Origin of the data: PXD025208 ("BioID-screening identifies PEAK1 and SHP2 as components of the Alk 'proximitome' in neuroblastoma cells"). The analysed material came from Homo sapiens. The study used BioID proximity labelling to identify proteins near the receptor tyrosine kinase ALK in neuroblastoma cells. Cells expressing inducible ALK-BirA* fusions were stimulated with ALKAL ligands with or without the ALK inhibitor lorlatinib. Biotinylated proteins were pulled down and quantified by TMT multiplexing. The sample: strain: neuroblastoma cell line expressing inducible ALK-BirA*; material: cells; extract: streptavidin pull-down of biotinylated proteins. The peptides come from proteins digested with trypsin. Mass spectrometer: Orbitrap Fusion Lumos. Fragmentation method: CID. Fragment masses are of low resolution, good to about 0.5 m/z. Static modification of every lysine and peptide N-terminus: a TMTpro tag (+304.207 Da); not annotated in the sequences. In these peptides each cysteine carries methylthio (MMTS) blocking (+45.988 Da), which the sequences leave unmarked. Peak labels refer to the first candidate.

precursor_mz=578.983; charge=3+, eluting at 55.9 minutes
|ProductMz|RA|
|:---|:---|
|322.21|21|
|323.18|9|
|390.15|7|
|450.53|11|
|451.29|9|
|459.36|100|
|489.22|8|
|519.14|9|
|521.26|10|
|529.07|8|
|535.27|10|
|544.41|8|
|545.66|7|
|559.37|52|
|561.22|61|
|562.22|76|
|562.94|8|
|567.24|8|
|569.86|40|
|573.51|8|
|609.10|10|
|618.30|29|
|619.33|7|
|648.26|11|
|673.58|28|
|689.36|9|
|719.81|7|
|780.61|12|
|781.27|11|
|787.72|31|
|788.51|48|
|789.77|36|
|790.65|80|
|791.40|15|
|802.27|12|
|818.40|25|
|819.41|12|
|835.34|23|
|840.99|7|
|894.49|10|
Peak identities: 390.15 -> y3 +SQR, 519.14 -> y4 +E, 648.26 -> y5 +E, 459.36 -> y7 2+ +LR, 559.37 -> y9 2+ +AE, 489.22 -> b2 +AL, 618.30 -> b3 +E, 689.36 -> b4 +A, 818.40 -> b5 +E, 544.41 -> b7 2+ +LR, 609.10 -> b8 2+ +E, 673.58 -> b9 2+ +E, 781.27 -> b11 2+ +SQ, 535.27 -> b7-H2O 2+, 619.33 -> b3 13C, 819.41 -> b5 13C
Match: ALEAELREESQR - confident
Calculated mass: 1733.9233 Da
Bond coverage: 8 of 11
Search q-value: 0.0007
Measured neutral mass: 1733.927 Da
Order not shown by the fragments: A1-L2, L6-R7, S10-Q11